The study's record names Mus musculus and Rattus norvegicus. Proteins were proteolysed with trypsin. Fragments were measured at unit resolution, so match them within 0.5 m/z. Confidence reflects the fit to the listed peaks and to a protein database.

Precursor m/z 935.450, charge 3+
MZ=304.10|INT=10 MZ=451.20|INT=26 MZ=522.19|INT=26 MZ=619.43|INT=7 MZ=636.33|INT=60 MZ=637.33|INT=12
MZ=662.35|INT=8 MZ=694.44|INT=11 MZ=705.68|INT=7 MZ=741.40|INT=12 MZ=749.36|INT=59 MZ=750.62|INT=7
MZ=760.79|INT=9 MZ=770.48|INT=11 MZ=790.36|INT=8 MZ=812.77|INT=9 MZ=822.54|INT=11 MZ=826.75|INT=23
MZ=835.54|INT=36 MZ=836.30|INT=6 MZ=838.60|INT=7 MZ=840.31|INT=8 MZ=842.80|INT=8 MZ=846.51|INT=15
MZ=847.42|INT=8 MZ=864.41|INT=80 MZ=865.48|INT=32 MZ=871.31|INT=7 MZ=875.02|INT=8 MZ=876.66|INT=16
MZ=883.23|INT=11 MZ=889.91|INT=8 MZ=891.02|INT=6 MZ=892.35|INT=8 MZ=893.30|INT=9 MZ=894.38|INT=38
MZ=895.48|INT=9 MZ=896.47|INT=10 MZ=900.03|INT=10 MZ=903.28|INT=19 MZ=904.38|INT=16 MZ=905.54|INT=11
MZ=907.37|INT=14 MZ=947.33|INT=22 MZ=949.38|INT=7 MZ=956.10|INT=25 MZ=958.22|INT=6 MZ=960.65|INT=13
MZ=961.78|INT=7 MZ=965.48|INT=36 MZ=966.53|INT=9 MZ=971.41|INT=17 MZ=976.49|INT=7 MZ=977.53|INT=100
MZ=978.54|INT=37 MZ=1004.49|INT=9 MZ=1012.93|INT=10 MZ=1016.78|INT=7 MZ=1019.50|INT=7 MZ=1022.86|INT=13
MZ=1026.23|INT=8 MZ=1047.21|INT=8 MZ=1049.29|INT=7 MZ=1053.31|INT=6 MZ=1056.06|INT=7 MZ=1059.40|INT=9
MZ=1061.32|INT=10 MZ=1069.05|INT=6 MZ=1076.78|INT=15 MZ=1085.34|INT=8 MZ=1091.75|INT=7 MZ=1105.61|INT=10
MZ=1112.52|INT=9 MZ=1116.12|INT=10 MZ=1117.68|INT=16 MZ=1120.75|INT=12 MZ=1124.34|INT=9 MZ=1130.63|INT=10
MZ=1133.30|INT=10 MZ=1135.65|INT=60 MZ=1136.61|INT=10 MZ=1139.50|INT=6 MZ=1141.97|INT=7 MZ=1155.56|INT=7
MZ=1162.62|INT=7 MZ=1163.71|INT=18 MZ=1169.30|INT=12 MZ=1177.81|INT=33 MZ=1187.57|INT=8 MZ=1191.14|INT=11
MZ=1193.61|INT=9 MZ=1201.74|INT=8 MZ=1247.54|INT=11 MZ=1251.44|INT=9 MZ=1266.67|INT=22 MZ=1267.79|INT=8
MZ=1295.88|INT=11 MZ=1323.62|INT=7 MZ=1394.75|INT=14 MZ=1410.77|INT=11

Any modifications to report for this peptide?
Yes, it has carbamidomethylation on C15.

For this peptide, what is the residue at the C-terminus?
R (arginine).

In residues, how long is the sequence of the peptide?
The peptide is 25 residues long.

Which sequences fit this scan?
DVGFFQSLAGLMQSC[+57.0215]SVLDLNAFER (confidence 99%)

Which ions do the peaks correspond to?
y2 (304.10), y3 (451.20), y4 (522.19), y5 (636.33), y5 13C (637.33), y11^2+ (662.35), b6 (694.44), b14^2+ (741.40), y6 (749.36), y14^2+ (835.54), y7 (864.41), y7 13C (865.48), b8 (894.38), b8 13C (895.48), y17^2+ (956.10), b9 (965.48), b9 13C (966.53), y8 (977.53), y8 13C (978.54), b10-H2O (1004.49), b19-H2O^2+ (1019.50), y19^2+ (1056.06), b20^2+ (1085.34), b11 (1135.65), b11 13C (1136.61), b21^2+ (1141.97), y10 (1163.71), b22^2+ (1177.81), y21^2+ (1193.61), b23^2+ (1251.44), b12 (1266.67), b12 13C (1267.79), y23^2+ (1295.88), y11 (1323.62), b13 (1394.75), y12 (1410.77)

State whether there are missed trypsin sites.
Zero missed sites.

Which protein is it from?
Ryanodine receptor 2 (Ryr2, E9Q401, Mus musculus), residues 3785 to 3809 (shared; other genes: 1).

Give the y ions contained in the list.
y2, y3, y4, y5, y6, y7, y8, y10, y11, y12, y14, y17, y19, y21 and y23.